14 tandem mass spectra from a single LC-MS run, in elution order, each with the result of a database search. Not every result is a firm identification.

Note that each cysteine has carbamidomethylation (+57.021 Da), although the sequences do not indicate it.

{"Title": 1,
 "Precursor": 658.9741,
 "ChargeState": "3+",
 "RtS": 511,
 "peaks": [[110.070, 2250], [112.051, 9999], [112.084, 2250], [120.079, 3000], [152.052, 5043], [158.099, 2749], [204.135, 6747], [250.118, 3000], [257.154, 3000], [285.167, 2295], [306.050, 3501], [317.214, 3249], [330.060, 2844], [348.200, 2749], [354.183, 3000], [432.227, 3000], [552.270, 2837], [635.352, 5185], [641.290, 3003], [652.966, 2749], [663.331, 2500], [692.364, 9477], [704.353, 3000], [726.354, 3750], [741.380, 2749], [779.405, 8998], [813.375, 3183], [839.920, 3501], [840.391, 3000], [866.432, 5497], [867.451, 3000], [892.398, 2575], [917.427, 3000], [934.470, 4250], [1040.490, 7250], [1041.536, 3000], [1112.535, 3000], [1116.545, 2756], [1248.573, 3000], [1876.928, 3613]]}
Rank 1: T(+79.97)PSQRPSTSSSSGGFNIGK [50%]; TPS(+79.97)QRPSTSSSSGGFNIGK [30%]; something unlisted [20%]
Measured neutral mass: 1973.900 Da
Ions assigned for the first candidate: 692.36 y7; 779.41 y8; 1040.49 y11; 204.14 y2; 866.43 y9; 635.35 y6; 839.92 y17-H2O 2+; 317.21 y3; 120.08 imm F; 432.23 int(GFNI); 840.39 y17-NH3 2+; 652.97 p-H2O 3+; 741.38 y15 2+; 663.33 y14 2+; 285.17 int(QR)

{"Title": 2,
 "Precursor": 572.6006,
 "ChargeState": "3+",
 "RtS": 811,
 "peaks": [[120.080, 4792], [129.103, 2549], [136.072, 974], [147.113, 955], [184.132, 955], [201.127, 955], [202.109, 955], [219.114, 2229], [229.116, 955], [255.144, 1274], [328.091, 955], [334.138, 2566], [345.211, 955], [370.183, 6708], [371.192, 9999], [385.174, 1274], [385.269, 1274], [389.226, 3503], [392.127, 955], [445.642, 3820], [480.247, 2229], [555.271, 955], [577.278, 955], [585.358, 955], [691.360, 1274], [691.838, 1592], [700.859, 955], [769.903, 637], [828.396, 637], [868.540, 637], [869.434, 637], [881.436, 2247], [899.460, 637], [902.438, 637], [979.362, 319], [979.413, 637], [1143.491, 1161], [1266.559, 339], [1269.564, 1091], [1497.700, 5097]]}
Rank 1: AFDLGS(+79.97)KPEGTSTPTK [30%]; AFDLGSKPEGTST(+79.97)PTK [30%]; AFDLGSKPEGTS(+79.97)TPTK [15%]; AFDLGSKPEGT(+79.97)STPTK [10%]
Measured neutral mass: 1714.780 Da
Ions assigned for the first candidate: 1497.70 y14; 120.08 imm F; 334.14 b3; 129.10 y1-H2O; 219.11 b2; 691.84 y13 2+; 385.17 int(PEGT); 691.36 y7; 1269.56 y12; 147.11 y1; 345.21 y3; 899.46 y9-H2O

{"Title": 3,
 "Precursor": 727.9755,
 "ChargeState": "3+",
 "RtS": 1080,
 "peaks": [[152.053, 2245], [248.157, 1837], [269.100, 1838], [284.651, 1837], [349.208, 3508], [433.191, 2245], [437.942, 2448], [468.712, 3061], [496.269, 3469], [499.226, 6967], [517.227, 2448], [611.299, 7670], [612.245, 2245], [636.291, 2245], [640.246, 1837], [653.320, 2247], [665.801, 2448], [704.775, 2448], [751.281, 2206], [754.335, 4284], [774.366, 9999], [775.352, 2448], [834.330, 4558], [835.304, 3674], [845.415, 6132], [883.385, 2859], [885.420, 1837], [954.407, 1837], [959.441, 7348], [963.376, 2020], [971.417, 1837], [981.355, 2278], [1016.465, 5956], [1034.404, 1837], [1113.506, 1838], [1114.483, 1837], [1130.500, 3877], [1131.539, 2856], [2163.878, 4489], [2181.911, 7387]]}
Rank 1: RGSES(+79.97)PGTEANGNAYDFTTK [85%]; RGS(+79.97)ESPGTEANGNAYDFTTK [10%]
Mods: phosphorylation on S5
Calculated monoisotopic mass: 2180.9012 Da
Error: +1.6 ppm
Measured neutral mass: 2180.905 Da
Ions assigned for the first candidate: 774.37 y6; 611.30 y5; 2181.91 p; 959.44 y8; 499.23 b5-H3PO4; 845.42 y7; 1016.47 y9; 834.33 b8-H2O; 754.34 b8-H3PO4; 1130.50 y10; 835.30 b8-NH3; 349.21 y3; 496.27 y4; 883.39 b9-H3PO4; 665.80 y12 2+; 704.78 b14 2+; 981.36 b9; 612.25 b12 2+; 751.28 b7; 1113.51 y10-NH3; 248.16 y2; 1034.40 b10-H2O

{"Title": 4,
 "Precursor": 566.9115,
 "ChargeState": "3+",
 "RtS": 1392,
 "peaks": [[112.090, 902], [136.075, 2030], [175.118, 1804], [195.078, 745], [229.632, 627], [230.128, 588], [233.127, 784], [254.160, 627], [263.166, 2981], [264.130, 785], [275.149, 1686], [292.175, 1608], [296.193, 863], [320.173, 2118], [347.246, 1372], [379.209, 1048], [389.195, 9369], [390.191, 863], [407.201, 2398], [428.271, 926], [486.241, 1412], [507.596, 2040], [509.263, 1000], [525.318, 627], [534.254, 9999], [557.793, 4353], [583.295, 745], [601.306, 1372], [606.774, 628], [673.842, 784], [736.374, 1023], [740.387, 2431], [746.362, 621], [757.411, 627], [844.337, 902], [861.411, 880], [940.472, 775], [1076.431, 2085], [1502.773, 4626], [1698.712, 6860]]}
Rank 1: RYS(+79.97)PPYYS(+79.97)PPRR [99%]
Mods: phosphorylation on S3 and phosphorylation on S8
Calculated monoisotopic mass: 1697.7117 Da
Error: +0.6 ppm
Measured neutral mass: 1697.713 Da
Ions assigned: 534.25 p-H3PO4 3+; 389.20 b3-H3PO4; 1698.71 p; 557.79 y9-H3PO4 2+; 263.17 y4 2+; 320.17 b2; 1076.43 b8-H3PO4; 136.08 imm Y; 175.12 y1; 292.18 a2; 486.24 b4-H3PO4; 379.21 y6-H3PO4 2+; 509.26 y8-H3PO4 2+; 428.27 y3; 844.34 b6; 583.30 b5-H3PO4; 606.77 y9 2+; 254.16 int(PR); 525.32 y4; 757.41 y6-H3PO4; 746.36 b6-H3PO4

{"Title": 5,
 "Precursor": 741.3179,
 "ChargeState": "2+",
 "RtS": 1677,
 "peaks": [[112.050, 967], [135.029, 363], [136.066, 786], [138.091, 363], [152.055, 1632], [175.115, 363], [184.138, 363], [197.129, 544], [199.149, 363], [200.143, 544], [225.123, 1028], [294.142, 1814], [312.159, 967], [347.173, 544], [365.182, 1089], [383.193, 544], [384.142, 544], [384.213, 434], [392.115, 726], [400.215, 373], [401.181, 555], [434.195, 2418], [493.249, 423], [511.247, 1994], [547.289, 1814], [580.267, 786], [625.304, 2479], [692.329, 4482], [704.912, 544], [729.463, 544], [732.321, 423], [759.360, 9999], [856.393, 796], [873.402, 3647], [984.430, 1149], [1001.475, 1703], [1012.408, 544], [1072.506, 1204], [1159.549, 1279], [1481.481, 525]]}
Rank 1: (+42.01)-S(+79.97)ISAQNPDISGDR [95%]
Mods: acetylation on the N-terminus and phosphorylation on S1
Calculated monoisotopic mass: 1480.6195 Da
Error: +1.2 ppm
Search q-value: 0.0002
Measured neutral mass: 1480.621 Da
Ions assigned: 759.36 y7; 692.33 p-H3PO4 2+; 873.40 y8; 625.30 b6-H3PO4; 434.20 y4; 511.25 b5-H3PO4; 547.29 y5; 1001.48 y9; 1159.55 y11; 1072.51 y10; 984.43 y9-NH3; 225.12 b2-H3PO4; 312.16 b3-H3PO4; 856.39 y8-NH3; 580.27 y11 2+; 392.12 b3-H2O; 401.18 int(SAQN); 347.17 y3; 383.19 b4-H3PO4; 732.32 p-H2O 2+

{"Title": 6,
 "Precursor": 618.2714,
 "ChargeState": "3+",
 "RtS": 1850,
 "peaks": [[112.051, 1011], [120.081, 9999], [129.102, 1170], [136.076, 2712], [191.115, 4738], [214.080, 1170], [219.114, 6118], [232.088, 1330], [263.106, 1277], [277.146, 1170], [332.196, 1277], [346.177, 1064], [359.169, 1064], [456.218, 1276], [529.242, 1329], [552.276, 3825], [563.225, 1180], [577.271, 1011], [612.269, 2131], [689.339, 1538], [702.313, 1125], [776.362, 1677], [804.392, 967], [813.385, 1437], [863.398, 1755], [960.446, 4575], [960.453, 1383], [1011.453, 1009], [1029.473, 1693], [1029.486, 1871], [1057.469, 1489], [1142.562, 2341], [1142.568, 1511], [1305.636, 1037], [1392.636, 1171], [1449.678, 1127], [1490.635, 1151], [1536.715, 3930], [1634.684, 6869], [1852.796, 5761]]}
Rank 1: FASGSYLS(+79.97)PSSHGYGQK [98%]
Mods: phosphorylation on S8
Calculated monoisotopic mass: 1851.7829 Da
Error: +5.1 ppm
Measured neutral mass: 1851.792 Da
Ions assigned: 120.08 imm F; 1634.68 y15; 219.11 b2; 1852.80 p; 191.12 a2; 1536.72 y15-H3PO4; 552.28 y5; 136.08 imm Y; 1142.56 y11-H3PO4; 612.27 p-H2O 3+; 863.40 y8; 1029.47 y10-H3PO4; 776.36 y7; 689.34 y6; 960.45 y9; 332.20 y3; 1392.64 y13-H3PO4; 129.10 y1-H2O; 1490.64 y13; 1449.68 y14-H3PO4; 702.31 y12 2+; 1305.64 y12-H3PO4

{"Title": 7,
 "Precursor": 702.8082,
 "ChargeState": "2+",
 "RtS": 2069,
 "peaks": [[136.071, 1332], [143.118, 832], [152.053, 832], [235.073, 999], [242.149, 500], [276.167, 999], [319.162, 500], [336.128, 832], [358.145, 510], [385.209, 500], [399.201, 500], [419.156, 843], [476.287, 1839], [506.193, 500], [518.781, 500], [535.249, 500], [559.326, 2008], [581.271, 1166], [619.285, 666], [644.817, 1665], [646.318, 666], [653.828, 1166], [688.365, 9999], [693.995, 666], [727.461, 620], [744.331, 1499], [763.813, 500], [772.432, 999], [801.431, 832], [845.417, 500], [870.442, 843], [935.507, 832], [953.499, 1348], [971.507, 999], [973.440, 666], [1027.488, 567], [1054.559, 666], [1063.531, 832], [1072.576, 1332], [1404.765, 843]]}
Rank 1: M(+15.99)STT(+79.97)SLPDSITR [55%]; M(+15.99)STTS(+79.97)LPDSITR [40%]
Measured neutral mass: 1403.602 Da
Ions assigned for the first candidate: 688.37 y6; 476.29 y4; 1072.58 y10-H3PO4; 653.83 p-H3PO4 2+; 235.07 b2; 276.17 y2; 971.51 y9-H3PO4; 419.16 b4-H3PO4; 336.13 b3; 801.43 y7; 619.29 b6-H3PO4; 506.19 b5-H3PO4; 535.25 y9 2+

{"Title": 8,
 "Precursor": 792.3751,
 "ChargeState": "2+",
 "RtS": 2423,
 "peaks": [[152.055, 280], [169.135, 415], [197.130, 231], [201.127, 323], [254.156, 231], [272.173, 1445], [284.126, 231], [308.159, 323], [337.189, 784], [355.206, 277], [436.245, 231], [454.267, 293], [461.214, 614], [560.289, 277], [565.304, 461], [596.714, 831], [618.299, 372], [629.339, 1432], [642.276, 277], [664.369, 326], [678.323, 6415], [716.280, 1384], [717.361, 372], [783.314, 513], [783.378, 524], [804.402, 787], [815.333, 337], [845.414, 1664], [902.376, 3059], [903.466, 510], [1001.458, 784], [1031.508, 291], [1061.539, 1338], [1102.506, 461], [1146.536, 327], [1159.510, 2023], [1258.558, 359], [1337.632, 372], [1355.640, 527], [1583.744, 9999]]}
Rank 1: EVPVGTVSVYNS(+79.97)PR [99%]
Mods: phosphorylation on S12
Calculated monoisotopic mass: 1582.7392 Da
Error: -2.3 ppm
Measured neutral mass: 1582.736 Da
Ions assigned: 1583.74 p; 678.32 y12 2+; 902.38 y7; 1159.51 y10; 272.17 y2; 629.34 y12-H3PO4 2+; 716.28 y5; 1061.54 y10-H3PO4; 804.40 y7-H3PO4; 1001.46 y8; 1355.64 y12; 783.38 p-H2O 2+; 903.47 y8-H3PO4; 565.30 b6-H2O; 1102.51 y9; 169.14 int(VP-CO); 618.30 y5-H3PO4; 717.36 y6-H3PO4; 1337.63 y12-H2O; 1258.56 y11; 815.33 y6; 664.37 b7-H2O; 201.13 a2; 308.16 b3-H2O; 454.27 int(PVGTV); 197.13 int(VP)

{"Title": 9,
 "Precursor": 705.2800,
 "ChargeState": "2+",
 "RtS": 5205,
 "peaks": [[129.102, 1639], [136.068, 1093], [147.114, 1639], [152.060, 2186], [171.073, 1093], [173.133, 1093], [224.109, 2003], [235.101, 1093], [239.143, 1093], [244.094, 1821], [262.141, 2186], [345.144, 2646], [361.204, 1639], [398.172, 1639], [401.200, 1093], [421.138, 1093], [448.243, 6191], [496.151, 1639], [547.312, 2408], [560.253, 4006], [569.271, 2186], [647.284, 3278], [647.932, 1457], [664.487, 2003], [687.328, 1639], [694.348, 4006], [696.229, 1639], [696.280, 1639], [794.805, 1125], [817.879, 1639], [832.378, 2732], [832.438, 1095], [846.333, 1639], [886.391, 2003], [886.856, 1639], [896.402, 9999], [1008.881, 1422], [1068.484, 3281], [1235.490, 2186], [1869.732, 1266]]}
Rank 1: SSS(+79.97)TASDM(+15.99)VSVDK [85%]; SS(+79.97)STASDM(+15.99)VSVDK [5%]
Mods: phosphorylation on S3 and oxidation on M8
Calculated monoisotopic mass: 1408.5429 Da
Error: +1.8 ppm
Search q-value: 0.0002
Measured neutral mass: 1408.545 Da
Ions assigned for the first candidate: 896.40 y8; 448.24 y4; 694.35 y6; 1068.48 y10; 345.14 b4-H3PO4; 547.31 y5; 262.14 y2; 1235.49 y11; 244.09 b3-H3PO4; 129.10 y1-H2O; 147.11 y1; 496.15 b5-H2O; 696.28 p-H2O 2+; 421.14 int(ASDM(+15.99))

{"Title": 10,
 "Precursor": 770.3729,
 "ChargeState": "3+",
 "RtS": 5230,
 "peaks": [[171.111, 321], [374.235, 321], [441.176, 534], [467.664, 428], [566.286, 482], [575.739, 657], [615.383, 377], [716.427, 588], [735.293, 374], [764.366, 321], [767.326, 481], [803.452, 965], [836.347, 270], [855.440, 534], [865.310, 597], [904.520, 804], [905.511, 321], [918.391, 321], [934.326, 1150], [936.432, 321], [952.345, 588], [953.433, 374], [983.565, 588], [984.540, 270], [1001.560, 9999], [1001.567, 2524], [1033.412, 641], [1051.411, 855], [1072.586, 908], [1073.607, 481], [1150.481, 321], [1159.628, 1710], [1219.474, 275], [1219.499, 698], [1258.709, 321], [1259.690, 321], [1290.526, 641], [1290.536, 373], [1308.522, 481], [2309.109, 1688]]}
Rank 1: DNQT(+79.97)PTQSVVSAPTSTLQNLK [90%]; DNQTPT(+79.97)QSVVSAPTSTLQNLK [5%]
Mods: phosphorylation on T4
Calculated monoisotopic mass: 2308.0948 Da
Error: +0.9 ppm
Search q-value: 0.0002
Measured neutral mass: 2308.097 Da
Ions assigned for the first candidate: 1001.56 y9; 1159.63 y11; 2309.11 p; 934.33 b8-H2O; 803.45 y7; 1072.59 y10; 1051.41 b9; 904.52 y8; 1219.50 b11-H2O; 1033.41 b9-H2O; 865.31 b7; 983.57 y9-H2O; 716.43 y6; 952.35 b8; 441.18 b4-H3PO4; 1308.52 b12; 767.33 b7-H3PO4; 615.38 y5; 953.43 b9-H3PO4; 1290.54 b12-H2O; 374.24 y3; 764.37 p-H2O 3+; 1150.48 b10; 1258.71 y12; 984.54 y9-NH3

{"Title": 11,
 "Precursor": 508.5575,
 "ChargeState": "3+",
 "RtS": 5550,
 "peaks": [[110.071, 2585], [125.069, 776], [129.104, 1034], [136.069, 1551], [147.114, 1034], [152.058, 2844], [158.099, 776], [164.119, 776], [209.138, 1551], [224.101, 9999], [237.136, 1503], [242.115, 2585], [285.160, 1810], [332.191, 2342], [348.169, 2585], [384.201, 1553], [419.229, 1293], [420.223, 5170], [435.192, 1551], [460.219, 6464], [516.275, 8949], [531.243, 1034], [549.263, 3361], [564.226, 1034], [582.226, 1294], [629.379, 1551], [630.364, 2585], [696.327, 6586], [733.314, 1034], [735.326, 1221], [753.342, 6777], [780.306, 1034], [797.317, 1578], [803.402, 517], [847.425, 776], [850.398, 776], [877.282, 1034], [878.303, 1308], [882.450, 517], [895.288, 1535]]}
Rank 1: HVES(+79.97)M(+15.99)SQLPSGAGK [55%]; HVESM(+15.99)S(+79.97)QLPSGAGK [45%]
Measured neutral mass: 1522.651 Da
Ions assigned for the first candidate: 516.28 y6; 110.07 imm H; 242.12 int(PSG); 348.17 b3-H2O; 332.19 y4; 797.32 b7-H3PO4; 209.14 a2; 435.19 b4-H3PO4; 895.29 b7; 237.14 b2; 582.23 b5-H3PO4; 419.23 y5; 129.10 y1-H2O; 147.11 y1; 877.28 b7-H2O

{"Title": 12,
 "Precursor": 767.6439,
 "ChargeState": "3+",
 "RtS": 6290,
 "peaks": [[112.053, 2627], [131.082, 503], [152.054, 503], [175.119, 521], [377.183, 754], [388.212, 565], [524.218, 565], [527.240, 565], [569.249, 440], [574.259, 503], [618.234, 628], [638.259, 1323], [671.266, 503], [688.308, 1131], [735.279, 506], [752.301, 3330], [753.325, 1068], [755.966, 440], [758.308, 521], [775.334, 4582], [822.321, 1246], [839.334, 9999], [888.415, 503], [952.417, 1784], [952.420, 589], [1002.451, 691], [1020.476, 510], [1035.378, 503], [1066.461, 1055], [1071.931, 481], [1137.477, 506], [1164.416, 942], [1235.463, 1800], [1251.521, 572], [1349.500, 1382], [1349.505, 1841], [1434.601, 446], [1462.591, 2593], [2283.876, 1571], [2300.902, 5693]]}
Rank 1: ASS(+79.97)GIEAHSDEANISNNM(+15.99)SDR [50%]; ASSGIEAHS(+79.97)DEANISNNM(+15.99)SDR [30%]; AS(+79.97)SGIEAHSDEANISNNM(+15.99)SDR [15%]
Measured neutral mass: 2299.910 Da
Ions assigned for the first candidate: 839.33 y7; 2300.90 p; 775.33 y7-CH4SO; 752.30 y6; 1462.59 b14; 1235.46 b12; 952.42 y8; 1349.50 b13; 638.26 y5; 1066.46 y9; 1164.42 b11; 377.18 y3; 618.23 b12 2+; 1251.52 b13-H3PO4; 524.22 y4; 175.12 y1; 735.28 y6-NH3; 888.42 y8-CH4SO; 1035.38 b10; 131.08 a2; 574.26 y5-CH4SO; 1071.93 y19 2+; 1434.60 a14; 569.25 y10 2+

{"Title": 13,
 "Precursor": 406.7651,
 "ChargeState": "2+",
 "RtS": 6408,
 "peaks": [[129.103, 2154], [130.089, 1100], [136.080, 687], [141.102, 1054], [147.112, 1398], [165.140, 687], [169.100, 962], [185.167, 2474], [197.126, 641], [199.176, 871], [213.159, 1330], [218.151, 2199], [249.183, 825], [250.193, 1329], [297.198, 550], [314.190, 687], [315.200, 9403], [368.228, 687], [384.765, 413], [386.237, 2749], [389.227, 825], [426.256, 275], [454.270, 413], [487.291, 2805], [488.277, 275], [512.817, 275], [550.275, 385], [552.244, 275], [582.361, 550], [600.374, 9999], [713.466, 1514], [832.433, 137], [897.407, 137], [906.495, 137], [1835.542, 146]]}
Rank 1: VIITAPAK [99%]
Mods: none
Calculated monoisotopic mass: 811.5167 Da
Error: -1.3 ppm
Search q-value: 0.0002
Measured neutral mass: 811.516 Da
Ions assigned: 600.37 y6; 315.20 y3; 487.29 y5; 386.24 y4; 185.17 a2; 218.15 y2; 129.10 y1-H2O; 713.47 y7; 147.11 y1; 213.16 b2; 130.09 y1-NH3; 368.23 y4-H2O; 582.36 y6-H2O

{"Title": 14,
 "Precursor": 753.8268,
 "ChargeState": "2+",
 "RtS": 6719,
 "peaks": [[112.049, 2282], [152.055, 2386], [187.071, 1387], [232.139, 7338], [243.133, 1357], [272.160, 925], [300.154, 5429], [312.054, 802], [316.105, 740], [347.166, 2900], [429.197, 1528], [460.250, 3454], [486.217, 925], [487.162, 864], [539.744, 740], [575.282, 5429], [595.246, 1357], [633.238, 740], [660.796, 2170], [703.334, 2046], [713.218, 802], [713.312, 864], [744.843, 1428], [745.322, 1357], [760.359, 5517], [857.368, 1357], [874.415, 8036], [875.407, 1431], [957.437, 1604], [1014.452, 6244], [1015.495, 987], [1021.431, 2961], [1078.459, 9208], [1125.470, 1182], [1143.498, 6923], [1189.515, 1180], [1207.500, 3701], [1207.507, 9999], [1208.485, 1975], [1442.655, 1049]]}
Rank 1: DAIEGM(+15.99)NGQDLDGR [99%]
Mods: oxidation on M6
Calculated monoisotopic mass: 1505.6416 Da
Error: -1.7 ppm
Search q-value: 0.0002
Measured neutral mass: 1505.639 Da
Ions assigned: 1078.46 y10; 232.14 y2; 1143.50 y11-CH4SO; 1014.45 y10-CH4SO; 760.36 y7; 300.15 b3; 575.28 y5; 1207.50 y11; 460.25 y4; 1021.43 y9; 347.17 y3; 660.80 y12 2+; 703.33 y6; 957.44 y9-CH4SO; 429.20 b4; 187.07 b2; 243.13 int(IE); 595.25 y11-H2O 2+; 745.32 p-NH3 2+; 857.37 y8-NH3; 272.16 a3; 486.22 b5

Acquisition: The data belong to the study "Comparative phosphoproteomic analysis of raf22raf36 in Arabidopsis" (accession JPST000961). The sample was sourced from Arabidopsis thaliana. Phosphopeptide-enriched protein digests from Arabidopsis plants analysed by LC-MS/MS on a TripleTOF 5600. The peptides result from digestion with trypsin. What were the spectra measured on? TripleTOF 5600.